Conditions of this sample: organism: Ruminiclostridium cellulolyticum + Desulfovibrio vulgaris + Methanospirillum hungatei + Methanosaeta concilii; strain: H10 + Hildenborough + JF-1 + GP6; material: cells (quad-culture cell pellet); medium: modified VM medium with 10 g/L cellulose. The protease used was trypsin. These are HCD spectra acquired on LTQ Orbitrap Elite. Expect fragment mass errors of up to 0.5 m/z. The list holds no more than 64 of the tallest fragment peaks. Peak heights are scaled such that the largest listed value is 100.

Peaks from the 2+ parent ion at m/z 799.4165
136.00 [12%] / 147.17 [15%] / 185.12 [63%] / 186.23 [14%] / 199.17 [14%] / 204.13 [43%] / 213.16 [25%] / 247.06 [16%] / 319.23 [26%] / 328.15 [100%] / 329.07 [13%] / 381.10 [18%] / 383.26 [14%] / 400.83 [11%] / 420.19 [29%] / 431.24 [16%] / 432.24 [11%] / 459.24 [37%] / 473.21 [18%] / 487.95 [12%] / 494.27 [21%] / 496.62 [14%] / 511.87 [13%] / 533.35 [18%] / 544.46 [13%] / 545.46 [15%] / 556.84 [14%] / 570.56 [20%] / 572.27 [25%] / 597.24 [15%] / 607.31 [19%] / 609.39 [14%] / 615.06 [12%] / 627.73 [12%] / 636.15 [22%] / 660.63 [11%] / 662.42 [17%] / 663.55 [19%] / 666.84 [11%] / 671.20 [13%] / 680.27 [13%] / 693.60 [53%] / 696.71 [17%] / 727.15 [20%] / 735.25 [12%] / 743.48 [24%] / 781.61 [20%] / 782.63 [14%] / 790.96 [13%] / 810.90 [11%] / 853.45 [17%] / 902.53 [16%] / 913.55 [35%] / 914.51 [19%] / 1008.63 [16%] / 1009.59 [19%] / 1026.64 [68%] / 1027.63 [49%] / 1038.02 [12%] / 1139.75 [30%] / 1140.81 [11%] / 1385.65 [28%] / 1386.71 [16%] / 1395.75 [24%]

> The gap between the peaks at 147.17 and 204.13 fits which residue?
The gap amounts to 56.96; the matching residue is glycine (G) at residue mass 57.02.

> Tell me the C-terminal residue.
Lysine, written K.

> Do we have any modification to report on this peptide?
None.

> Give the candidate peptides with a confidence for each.
1. LVDMILNHEITDGK (confidence 0.99)

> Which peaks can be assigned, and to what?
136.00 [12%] ? / 147.17 [15%] y1 / 185.12 [63%] a2 / 186.23 [14%] ? / 199.17 [14%] ? / 204.13 [43%] y2 / 213.16 [25%] b2 / 247.06 [16%] ? / 319.23 [26%] y3 / 328.15 [100%] b3 / 329.07 [13%] ? / 381.10 [18%] ? / 383.26 [14%] ? / 400.83 [11%] ? / 420.19 [29%] y4 / 431.24 [16%] a4 / 432.24 [11%] ? / 459.24 [37%] b4 / 473.21 [18%] ? / 487.95 [12%] ? / 494.27 [21%] ? / 496.62 [14%] ? / 511.87 [13%] ? / 533.35 [18%] y5 / 544.46 [13%] ? / 545.46 [15%] ? / 556.84 [14%] ? / 570.56 [20%] y10^2 / 572.27 [25%] b5 / 597.24 [15%] ? / 607.31 [19%] ? / 609.39 [14%] ? / 615.06 [12%] ? / 627.73 [12%] ? / 636.15 [22%] ? / 660.63 [11%] ? / 662.42 [17%] y6 / 663.55 [19%] ? / 666.84 [11%] ? / 671.20 [13%] ? / 680.27 [13%] ? / 693.60 [53%] y12^2 / 696.71 [17%] ? / 727.15 [20%] ? / 735.25 [12%] ? / 743.48 [24%] ? / 781.61 [20%] ? / 782.63 [14%] ? / 790.96 [13%] ? / 810.90 [11%] ? / 853.45 [17%] ? / 902.53 [16%] ? / 913.55 [35%] y8 / 914.51 [19%] y8 isotope / 1008.63 [16%] ? / 1009.59 [19%] ? / 1026.64 [68%] y9 / 1027.63 [49%] y9 isotope / 1038.02 [12%] ? / 1139.75 [30%] y10 / 1140.81 [11%] y10 isotope / 1385.65 [28%] y12 / 1386.71 [16%] y12 isotope / 1395.75 [24%] ?

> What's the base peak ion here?
The identity of the m/z 328.15 peak is b3: the first 3 residues (LVD), charge 1+.

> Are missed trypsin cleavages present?
There are none.

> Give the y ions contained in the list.
y1, y2, y3, y4, y5, y6, y8, y9, y10 and y12.